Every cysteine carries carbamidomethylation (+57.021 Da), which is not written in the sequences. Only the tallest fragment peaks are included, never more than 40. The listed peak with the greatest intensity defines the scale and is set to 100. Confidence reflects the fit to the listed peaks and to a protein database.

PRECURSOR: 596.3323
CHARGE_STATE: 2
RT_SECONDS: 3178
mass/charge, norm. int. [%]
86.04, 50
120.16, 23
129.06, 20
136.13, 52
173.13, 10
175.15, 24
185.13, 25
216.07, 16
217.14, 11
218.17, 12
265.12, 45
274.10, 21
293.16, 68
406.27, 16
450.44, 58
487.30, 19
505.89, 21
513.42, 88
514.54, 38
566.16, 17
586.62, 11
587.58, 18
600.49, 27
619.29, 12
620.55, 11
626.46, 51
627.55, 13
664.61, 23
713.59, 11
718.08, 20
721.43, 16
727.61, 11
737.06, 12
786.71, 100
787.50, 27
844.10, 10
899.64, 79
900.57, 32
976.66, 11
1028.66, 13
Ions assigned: y1+ = 175.15, y4+ = 513.42, y5+ = 626.46, y6+ = 786.71, y7+ = 899.64, y7++ = 450.44, y8+ = 1028.66, b2+ = 293.16, b3+ = 406.27, b4+ = 566.16, y8-H2O++ = 505.89, a2+ = 265.12, precursor-H2O++ = 587.58, imm. L/I = 86.04, y4+ 13C = 514.54, y5+ 13C = 627.55, y7+ 13C = 900.57
Leading candidate: YELCLPLKR (very strong)
PTMs: only the fixed ones
Error: +1.6 ppm
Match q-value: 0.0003
Protein: Uncharacterized protein (TGME49_266630, A0A125YLZ6)
Residues: 313-321
Observed mass: 1190.650 Da

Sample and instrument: Derived from Toxoplasma gondii. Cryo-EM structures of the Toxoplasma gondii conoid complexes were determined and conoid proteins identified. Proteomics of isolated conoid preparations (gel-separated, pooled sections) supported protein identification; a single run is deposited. Proteins were proteolysed with trypsin. Instrument used: Orbitrap Eclipse. Low-resolution MS/MS; allow 0.5 m/z on fragment masses.